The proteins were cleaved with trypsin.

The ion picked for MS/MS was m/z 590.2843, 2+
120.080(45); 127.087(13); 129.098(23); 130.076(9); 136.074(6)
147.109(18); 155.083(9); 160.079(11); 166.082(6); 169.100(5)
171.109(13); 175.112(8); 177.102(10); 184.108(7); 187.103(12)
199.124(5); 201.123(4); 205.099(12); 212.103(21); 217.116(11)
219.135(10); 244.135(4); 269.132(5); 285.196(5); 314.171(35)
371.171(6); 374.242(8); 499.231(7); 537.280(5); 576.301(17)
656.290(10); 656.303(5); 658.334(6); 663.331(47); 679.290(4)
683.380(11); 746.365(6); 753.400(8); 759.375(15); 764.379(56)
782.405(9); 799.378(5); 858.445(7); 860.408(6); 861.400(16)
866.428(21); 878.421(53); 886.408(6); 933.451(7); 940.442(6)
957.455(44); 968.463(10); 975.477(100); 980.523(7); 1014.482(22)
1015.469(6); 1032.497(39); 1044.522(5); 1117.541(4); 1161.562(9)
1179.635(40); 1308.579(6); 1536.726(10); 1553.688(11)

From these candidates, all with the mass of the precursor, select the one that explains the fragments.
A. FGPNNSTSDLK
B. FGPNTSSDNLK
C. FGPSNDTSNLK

Pick B, FGPNTSSDNLK. Series b and y, matched ions: 5 for A, 8 for B and 5 for C.

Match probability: 0.99
Peak identities:
mz,ion
975.477,y_9
764.379,y_7
878.421,y_8
663.331,y_6
120.080,immonium F
1032.497,y_10
1014.482,y_10-H2O
212.103,internal PN
576.301,y_5
861.400,y_8-NH3
127.087,internal GP-CO
205.099,b_2
177.102,a_2
155.083,internal GP
374.242,y_3
499.231,b_5-H2O
184.108,internal PN-CO
746.365,y_7-H2O
860.408,y_8-H2O
1015.469,y_10-NH3